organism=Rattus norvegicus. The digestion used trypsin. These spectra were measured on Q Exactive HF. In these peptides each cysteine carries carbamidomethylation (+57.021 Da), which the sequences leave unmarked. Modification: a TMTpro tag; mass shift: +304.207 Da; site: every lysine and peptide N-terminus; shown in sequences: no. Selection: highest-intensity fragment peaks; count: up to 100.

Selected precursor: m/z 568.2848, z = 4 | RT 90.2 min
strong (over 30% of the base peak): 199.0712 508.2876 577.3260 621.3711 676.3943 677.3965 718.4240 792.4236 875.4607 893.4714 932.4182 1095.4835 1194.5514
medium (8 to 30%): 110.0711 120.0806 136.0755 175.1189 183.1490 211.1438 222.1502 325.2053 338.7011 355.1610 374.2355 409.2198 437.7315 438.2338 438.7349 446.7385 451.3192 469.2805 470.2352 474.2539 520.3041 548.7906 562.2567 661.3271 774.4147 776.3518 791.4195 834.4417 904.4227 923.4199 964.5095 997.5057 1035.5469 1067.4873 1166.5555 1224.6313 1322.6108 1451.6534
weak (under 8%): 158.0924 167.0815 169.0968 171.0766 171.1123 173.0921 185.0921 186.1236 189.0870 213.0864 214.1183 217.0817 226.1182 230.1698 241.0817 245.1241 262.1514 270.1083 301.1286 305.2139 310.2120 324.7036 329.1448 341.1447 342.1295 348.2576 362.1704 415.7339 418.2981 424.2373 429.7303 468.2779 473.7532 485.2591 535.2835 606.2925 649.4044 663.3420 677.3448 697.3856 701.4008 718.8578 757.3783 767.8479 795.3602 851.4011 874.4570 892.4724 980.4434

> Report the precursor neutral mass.
2269.110 Da, which is the difference m/z − 1.00728 multiplied by 4.

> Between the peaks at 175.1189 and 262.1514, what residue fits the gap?
With a residue mass of 87.0320, serine (S) matches the gap of 87.0325.

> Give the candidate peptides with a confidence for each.
S(+79.97)PPEHYVQETPLVFSR
P(correct): 99%

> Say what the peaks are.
[(110.0711, "Imm-H"), (120.0806, "Imm-F"), (136.0755, "Imm-Y"), (158.0924, "y1-17"), (175.1189, "y1"), (245.1241, "y2-17"), (262.1514, "y2"), (305.2139, "tag ion"), (310.2120, "internal PLV"), (409.2198, "y3"), (508.2876, "y4"), (548.7906, "b7-98^2"), (621.3711, "y5"), (677.3448, "b9-98^2"), (697.3856, "b4-98"), (701.4008, "y6-17"), (718.4240, "y6"), (757.3783, "precursor^3"), (767.8479, "b10-18^2"), (795.3602, "b4"), (834.4417, "b5-98"), (904.4227, "a5"), (932.4182, "b5"), (997.5057, "b6-98"), (1067.4873, "a6"), (1095.4835, "b6"), (1166.5555, "a7"), (1194.5514, "b7"), (1224.6313, "b8-98"), (1322.6108, "b8"), (1451.6534, "b9")]

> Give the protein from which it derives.
Adenomatous polyposis coli protein (Apc, P70478), residues 1368 to 1383.

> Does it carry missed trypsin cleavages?
The peptide contains none.

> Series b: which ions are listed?
b4, b5, b6, b7, b8 and b9.